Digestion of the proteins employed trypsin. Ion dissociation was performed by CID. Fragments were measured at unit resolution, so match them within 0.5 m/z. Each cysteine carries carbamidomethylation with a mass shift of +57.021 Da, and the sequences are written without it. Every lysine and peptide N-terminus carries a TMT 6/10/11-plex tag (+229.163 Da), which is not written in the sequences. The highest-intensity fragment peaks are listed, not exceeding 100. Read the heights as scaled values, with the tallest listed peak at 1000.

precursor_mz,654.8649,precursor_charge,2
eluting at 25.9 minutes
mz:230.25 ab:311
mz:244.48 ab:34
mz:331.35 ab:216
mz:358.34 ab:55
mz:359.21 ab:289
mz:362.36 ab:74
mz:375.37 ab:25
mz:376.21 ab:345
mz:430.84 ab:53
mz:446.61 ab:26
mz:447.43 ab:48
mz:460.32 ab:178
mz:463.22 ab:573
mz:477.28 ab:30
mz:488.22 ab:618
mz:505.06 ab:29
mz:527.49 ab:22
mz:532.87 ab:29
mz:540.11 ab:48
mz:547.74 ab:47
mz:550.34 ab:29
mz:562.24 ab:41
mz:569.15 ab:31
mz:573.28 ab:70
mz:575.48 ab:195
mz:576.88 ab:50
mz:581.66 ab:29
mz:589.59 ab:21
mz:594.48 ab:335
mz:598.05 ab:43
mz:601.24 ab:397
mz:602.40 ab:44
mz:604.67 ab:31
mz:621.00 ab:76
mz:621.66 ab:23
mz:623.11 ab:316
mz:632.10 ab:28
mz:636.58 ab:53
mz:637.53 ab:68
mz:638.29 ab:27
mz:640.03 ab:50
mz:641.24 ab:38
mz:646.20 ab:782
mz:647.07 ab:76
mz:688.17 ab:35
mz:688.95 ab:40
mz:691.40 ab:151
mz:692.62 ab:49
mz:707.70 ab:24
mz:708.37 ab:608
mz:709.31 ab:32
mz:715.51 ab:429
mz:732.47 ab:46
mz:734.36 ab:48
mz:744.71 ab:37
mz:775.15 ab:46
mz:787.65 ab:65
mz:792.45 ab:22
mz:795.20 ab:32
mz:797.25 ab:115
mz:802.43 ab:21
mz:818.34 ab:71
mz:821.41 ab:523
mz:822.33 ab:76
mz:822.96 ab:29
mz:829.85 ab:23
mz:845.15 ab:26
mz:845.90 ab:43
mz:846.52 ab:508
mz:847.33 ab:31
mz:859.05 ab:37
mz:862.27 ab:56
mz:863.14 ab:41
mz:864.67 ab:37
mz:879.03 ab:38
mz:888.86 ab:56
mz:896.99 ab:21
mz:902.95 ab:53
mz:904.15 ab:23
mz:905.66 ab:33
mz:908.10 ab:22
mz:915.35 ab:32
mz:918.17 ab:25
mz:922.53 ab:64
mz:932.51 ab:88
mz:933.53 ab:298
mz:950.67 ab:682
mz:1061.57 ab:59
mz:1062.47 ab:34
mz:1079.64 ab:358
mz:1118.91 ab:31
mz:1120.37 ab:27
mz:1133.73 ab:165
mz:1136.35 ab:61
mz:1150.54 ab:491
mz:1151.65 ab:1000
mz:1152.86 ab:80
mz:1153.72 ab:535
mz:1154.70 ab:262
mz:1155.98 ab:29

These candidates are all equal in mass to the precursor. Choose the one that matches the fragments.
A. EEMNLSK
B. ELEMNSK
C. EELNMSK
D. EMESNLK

It is C, EELNMSK. In terms of matched b and y ions, the counts are 9 for A, 10 for B, 12 for C and 4 for D.

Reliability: firm, 99%
Identified fragments: a1 331.35, b1 359.21, y1 376.21, a2 460.32, y2 463.22, b2 488.22, a3 573.28, y3 594.48, b3 601.24, b3 isotope 602.40, p-H2O^2+ 646.20, y4-NH3 691.40, y4 708.37, y4 isotope 709.31, b4 715.51, y5 821.41, y5 isotope 822.33, b5 846.52, b5 isotope 847.33, b6-H2O 915.35, y6-H2O 932.51, b6 933.53, y6 950.67